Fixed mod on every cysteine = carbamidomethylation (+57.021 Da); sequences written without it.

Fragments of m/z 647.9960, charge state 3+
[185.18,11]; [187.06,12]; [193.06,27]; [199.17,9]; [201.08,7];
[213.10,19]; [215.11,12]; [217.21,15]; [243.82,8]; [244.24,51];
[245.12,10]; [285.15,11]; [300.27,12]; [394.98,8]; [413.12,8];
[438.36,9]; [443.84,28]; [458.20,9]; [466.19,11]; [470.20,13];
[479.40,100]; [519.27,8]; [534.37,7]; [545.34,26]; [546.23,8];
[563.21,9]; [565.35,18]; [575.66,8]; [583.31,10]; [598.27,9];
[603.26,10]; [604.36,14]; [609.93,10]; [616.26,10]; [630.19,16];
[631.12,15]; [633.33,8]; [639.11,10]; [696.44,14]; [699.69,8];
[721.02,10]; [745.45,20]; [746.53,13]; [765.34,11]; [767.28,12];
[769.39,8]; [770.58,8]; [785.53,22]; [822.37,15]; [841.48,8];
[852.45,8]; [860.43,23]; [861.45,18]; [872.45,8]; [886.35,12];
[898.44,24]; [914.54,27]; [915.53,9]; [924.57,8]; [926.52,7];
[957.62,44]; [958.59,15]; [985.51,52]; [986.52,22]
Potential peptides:
1. GYFVHYFAPDSLSTIPK (confidence 0.99)
Modifications: none
Molecular formula: C94H132N20O25
Error: -0.6 ppm
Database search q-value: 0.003
Source protein: Inter-alpha-trypsin inhibitor heavy chain H4 (ITIH4, Q3T052)
Termini: one end was not made by the enzyme
Matched peaks: a2 193.06, y2 244.24, y9^2 479.40, y5 545.34, y5 M+1 546.23, b5 604.36, b12^2 699.69, y7 745.45, y15-H2O^2 852.45, b16^2 898.44, b7 914.54, b7 M+1 915.53, y9 957.62, y9 M+1 958.59, b8 985.51, b8 M+1 986.52

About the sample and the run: Taxon: Mus musculus. Sample details: material: oncogene-expressing (E1A, HRas G12V) mouse embryonic fibroblasts; genotype: control shRNA (Renilla); medium: DMEM with 10% FBS. The sample was digested using trypsin. Fragmentation was carried out by HCD, with Orbitrap Eclipse as the instrument. Fragment masses are of low resolution, good to about 0.5 m/z.